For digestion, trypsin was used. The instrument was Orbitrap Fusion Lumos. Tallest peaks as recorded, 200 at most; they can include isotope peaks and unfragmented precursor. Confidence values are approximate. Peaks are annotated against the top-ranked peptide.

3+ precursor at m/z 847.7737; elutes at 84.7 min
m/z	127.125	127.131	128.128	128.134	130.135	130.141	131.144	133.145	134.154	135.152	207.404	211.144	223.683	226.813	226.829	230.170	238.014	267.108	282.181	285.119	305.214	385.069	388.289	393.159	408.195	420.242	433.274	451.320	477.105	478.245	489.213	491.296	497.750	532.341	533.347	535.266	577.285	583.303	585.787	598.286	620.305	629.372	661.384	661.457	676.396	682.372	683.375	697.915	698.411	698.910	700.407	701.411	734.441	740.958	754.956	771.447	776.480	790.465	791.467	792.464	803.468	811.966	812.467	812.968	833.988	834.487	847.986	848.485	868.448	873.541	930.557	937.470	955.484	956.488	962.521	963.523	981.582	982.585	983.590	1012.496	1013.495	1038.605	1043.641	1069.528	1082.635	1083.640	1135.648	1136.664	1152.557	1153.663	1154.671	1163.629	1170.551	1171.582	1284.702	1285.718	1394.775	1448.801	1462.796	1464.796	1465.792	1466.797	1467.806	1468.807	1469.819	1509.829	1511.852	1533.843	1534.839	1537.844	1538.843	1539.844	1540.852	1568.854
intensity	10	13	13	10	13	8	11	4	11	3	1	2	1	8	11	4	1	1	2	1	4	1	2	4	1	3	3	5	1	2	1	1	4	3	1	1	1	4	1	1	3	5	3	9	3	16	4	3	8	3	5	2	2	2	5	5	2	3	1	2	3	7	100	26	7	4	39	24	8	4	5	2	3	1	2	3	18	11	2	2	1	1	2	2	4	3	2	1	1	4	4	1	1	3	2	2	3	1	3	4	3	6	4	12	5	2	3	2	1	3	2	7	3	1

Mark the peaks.
629.37 (y7); 700.41 (y8); 771.45 (y9); 981.58 (y11); 491.30 (y11^2); 1082.64 (y12); 1153.66 (y13); 1284.70 (y14); 420.24 (b1); 583.30 (b2); 682.37 (b3); 868.45 (b4); 955.48 (b5); 1012.50 (b6); 1069.53 (b7); 1135.65 (y13-H2O); 937.47 (b5-H2O); 1152.56 (b8-H2O); 282.18 (int. PLA); 305.21 (tag ion); 127.13 (tag reporter); 127.13 (tag reporter); 128.13 (tag reporter); 128.13 (tag reporter); 130.14 (tag reporter); 130.14 (tag reporter); 131.14 (tag reporter); 133.15 (tag reporter); 134.15 (tag reporter); 135.15 (tag reporter); 683.38 (b3 isotope); 701.41 (y8 isotope); 956.49 (b5 isotope); 982.59 (y11 isotope); 983.59 (y11 2nd isotope); 1013.50 (b6 isotope); 1083.64 (y12 isotope); 1154.67 (y13 isotope)

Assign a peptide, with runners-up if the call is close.
* (tmtpro)-DYVWSGGTSMATPLAAGAAAIAR	confident

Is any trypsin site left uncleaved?
Missed cleavages: none.

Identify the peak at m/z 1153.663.
The signal at m/z 1153.663 corresponds to y13, namely the last 13 residues (ATPLAAGAAAIAR), charge 1+.

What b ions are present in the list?
b1, b2, b3, b4, b5, b6 and b7.